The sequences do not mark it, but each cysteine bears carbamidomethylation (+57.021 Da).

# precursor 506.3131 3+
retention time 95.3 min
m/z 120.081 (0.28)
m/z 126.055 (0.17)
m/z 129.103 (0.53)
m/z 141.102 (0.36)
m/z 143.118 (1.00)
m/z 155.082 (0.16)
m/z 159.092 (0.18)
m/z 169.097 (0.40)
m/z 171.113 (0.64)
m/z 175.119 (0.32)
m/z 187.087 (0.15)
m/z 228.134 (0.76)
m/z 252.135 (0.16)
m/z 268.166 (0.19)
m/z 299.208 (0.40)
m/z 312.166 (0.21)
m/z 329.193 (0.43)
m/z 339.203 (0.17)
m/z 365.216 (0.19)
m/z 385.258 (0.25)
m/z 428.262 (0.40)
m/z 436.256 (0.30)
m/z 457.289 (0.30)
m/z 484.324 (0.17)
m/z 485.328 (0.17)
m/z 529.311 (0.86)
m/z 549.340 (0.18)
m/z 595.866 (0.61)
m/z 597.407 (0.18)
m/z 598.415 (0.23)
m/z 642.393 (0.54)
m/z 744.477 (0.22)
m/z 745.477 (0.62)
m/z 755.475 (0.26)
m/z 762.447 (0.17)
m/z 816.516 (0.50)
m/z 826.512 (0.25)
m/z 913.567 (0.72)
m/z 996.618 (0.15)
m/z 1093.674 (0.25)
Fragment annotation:
143.118: a2
155.082: int PG
171.113: b2
175.119: y1
228.134: b3
252.135: int PPG
268.166: int PGL
312.166: y3-17
329.193: y3
339.203: int PGLA
365.216: int PPGL
428.262: y4
436.256: int PPGLA
529.311: y5
549.340: int PPGLAL
595.866: y12(2+)
642.393: y6
755.475: y7
762.447: b9
826.512: y8
996.618: y10
1093.674: y11
Candidate: AVGVPPGLALLTVGPR (prob. 99%)
Mods: none
Chemical formula: C70H121N19O18
Monoisotopic mass: 1515.9137 Da
Mass error: +2.5 ppm
Matched intensity: 58%
Bond coverage: 12 of 15
Organism: Myxococcus xanthus
Neutral mass: 1515.917 Da

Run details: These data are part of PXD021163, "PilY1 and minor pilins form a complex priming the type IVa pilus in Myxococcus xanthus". Taxonomy: Myxococcus xanthus DK 1622. The sample: strain: DK1622 derivative. Digestion was done with trypsin. Instrument for these spectra: Q Exactive.